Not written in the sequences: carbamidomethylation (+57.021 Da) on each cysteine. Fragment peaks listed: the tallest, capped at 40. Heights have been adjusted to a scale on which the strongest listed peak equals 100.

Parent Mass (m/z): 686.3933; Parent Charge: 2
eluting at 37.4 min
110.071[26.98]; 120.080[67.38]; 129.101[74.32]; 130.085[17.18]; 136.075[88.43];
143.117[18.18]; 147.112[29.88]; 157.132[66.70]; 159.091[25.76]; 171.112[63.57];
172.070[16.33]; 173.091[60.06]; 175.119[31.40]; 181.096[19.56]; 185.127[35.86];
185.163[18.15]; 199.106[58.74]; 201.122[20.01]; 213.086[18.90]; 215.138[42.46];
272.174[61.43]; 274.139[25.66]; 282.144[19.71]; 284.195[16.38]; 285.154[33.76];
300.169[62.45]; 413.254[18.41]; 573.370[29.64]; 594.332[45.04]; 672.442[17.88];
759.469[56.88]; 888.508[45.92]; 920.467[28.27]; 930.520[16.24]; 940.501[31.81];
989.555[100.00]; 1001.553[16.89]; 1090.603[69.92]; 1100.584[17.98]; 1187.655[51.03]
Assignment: ALPTTESVTIALR (prob. 0.99)
PTMs: none; Calculated mass: 1370.7769 Da; Mass error: -3.6 ppm; Matched intensity: 35%; Cleavage: one end was not made by the enzyme; Residues the ladder does not order: A1-L2, T9-L12
Labelled peaks:
y1+	175.119
y5+	573.370
y6+	672.442
y7+	759.469
y8+	888.508
y9+	989.555
y10+	1090.603
y11+	1187.655
y11++	594.332
b2+	185.127
a2+	157.132

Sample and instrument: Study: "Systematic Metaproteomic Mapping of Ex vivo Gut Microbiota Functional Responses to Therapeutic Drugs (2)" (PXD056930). Sample conditions: organism: human gut metagenome; material: feces (ex vivo cultured gut microbiota). Peptides were produced with trypsin as the protease. MS2 spectra: HCD, acquired on Orbitrap Exploris 480.